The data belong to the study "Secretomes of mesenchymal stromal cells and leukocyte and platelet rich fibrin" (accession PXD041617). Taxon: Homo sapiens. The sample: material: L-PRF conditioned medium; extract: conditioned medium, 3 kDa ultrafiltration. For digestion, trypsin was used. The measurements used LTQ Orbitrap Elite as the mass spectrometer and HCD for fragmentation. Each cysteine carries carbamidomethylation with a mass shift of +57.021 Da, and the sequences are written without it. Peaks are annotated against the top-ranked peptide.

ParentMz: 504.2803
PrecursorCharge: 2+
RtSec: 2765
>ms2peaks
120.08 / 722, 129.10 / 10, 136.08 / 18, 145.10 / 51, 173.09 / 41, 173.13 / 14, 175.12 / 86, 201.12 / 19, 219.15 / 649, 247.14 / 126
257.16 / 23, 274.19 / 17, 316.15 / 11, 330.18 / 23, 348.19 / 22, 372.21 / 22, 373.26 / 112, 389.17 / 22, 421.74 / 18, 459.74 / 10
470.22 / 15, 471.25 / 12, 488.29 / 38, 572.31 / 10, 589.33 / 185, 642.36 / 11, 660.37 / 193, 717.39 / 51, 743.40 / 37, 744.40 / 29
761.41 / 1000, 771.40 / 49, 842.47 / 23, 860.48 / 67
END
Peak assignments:
120.08,Imm-F
145.10,int. TA-CO
173.09,int. TA
173.13,int. VT-CO
175.12,y1
201.12,int. VT
219.15,a2
247.14,b2
257.16,y2-NH3
274.19,y2
316.15,int. TDV
330.18,b3-H2O
348.19,b3
372.21,y7-H2O 2+
373.26,y3
389.17,int. TATD
421.74,y8-H2O 2+
572.31,y5-NH3
589.33,y5
642.36,y6-H2O
660.37,y6
743.40,y7-H2O
761.41,y7
842.47,y8-H2O
860.48,y8
Likeliest peptide: FVTATDVVR - 99%
Chemical formula: C45H74N12O14
Calculated monoisotopic mass: 1006.5447 Da
Mass error: +1.3 ppm
Bonds covered: 7 of 8
Source protein: Plastin-2 (LCP1, P13796)
Protein positions: 349-357
Protein's organism: Homo sapiens
Precursor neutral mass: 1006.546 Da
Residues the ladder does not order: T5-D6